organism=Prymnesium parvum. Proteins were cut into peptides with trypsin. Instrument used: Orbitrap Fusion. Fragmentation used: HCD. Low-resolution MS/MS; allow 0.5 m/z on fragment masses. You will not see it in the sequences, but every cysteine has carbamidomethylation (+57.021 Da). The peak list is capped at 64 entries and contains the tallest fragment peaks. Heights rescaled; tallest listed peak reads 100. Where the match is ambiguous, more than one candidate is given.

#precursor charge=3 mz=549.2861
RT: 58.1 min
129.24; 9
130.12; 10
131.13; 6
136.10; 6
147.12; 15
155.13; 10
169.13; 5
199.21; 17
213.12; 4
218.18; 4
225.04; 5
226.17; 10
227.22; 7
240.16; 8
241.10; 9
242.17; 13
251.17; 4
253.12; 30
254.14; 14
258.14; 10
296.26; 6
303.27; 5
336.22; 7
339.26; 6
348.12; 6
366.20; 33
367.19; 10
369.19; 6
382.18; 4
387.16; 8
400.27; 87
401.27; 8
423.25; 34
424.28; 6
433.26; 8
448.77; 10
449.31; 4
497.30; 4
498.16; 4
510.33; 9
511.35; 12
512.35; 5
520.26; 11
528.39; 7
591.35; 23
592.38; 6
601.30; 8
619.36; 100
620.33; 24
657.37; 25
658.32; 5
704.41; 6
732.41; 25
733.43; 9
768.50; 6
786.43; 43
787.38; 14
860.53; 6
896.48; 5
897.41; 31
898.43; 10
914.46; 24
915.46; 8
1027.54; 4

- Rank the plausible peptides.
  DHLGPVLQEEQPGVK (99%)

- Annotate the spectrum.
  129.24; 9 unknown
130.12; 10 y1-NH3
131.13; 6 unknown
136.10; 6 unknown
147.12; 15 y1
155.13; 10 unknown
169.13; 5 unknown
199.21; 17 unknown
213.12; 4 unknown
218.18; 4 unknown
225.04; 5 a2
226.17; 10 unknown
227.22; 7 unknown
240.16; 8 unknown
241.10; 9 unknown
242.17; 13 unknown
251.17; 4 unknown
253.12; 30 b2
254.14; 14 unknown
258.14; 10 unknown
296.26; 6 unknown
303.27; 5 y3
336.22; 7 unknown
339.26; 6 unknown
348.12; 6 b3-H2O
366.20; 33 b3
367.19; 10 b3 isotope
369.19; 6 unknown
382.18; 4 unknown
387.16; 8 unknown
400.27; 87 y4
401.27; 8 y4 isotope
423.25; 34 b4
424.28; 6 b4 isotope
433.26; 8 unknown
448.77; 10 y8-H2O++
449.31; 4 unknown
497.30; 4 unknown
498.16; 4 unknown
510.33; 9 y5-H2O
511.35; 12 y5-NH3 or y14+++
512.35; 5 unknown
520.26; 11 b5
528.39; 7 y5
591.35; 23 a6
592.38; 6 unknown
601.30; 8 b6-H2O
619.36; 100 b6
620.33; 24 b6 isotope
657.37; 25 y6
658.32; 5 y6 isotope
704.41; 6 unknown
732.41; 25 b7
733.43; 9 b7 isotope
768.50; 6 unknown
786.43; 43 y7
787.38; 14 y7 isotope
860.53; 6 b8
896.48; 5 y8-H2O
897.41; 31 y8-NH3
898.43; 10 y8-NH3 isotope
914.46; 24 y8
915.46; 8 y8 isotope
1027.54; 4 y9

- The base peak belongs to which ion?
  m/z: 619.36 | Ion: b6 | Description: the first 6 residues (DHLGPV), charge 1+

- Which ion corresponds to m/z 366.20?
  You are looking at b3 at m/z 366.20, which corresponds to the first 3 residues (DHL), charge 1+.